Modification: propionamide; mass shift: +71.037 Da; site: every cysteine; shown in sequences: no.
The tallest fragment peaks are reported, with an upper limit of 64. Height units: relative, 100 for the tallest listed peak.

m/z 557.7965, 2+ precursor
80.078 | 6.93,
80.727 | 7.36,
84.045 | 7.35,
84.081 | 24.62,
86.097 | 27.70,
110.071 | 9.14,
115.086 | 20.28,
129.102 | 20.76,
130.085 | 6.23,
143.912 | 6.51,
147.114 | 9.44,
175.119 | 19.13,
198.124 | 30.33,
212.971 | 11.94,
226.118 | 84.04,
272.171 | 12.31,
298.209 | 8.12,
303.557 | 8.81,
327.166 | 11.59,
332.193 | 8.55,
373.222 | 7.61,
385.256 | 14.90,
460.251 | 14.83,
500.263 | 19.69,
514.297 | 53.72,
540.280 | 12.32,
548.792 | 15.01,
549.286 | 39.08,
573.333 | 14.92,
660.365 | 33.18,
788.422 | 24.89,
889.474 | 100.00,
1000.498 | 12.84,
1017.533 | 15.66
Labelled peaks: Imm-Q-NH3 at 84.045 | Imm-L/I at 86.097 | y1 at 175.119 | a2 at 198.124 | b2 at 226.118 | y2 at 272.171 | b3 at 327.166 | y3 at 373.222 | y4 at 460.251 | y9-H2O^2 at 500.263 | precursor-H2O^2 at 548.792 | precursor-NH3^2 at 549.286 | y5 at 573.333 | y6 at 660.365 | y7 at 788.422 | y8 at 889.474 | y9-NH3 at 1000.498 | y9 at 1017.533
Hits: {"PQTQSLSTPR": 0.99}
Elemental formula: C46H79N15O17
Mass error: +0.5 ppm
Backbone bonds with an ion: 9 of 9
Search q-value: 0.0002

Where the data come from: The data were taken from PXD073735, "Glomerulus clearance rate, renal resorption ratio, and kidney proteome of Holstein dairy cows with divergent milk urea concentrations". This one is from Bos taurus. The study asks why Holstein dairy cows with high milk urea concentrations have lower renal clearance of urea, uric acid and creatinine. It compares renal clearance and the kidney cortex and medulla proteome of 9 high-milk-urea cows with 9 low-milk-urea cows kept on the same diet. Sample conditions: strain: German Holstein; material: kidney cortex and medulla; medium: total mixed ration, 15% crude protein. Cleavage enzyme: trypsin. The experiment used Q Exactive HF as its mass spectrometer.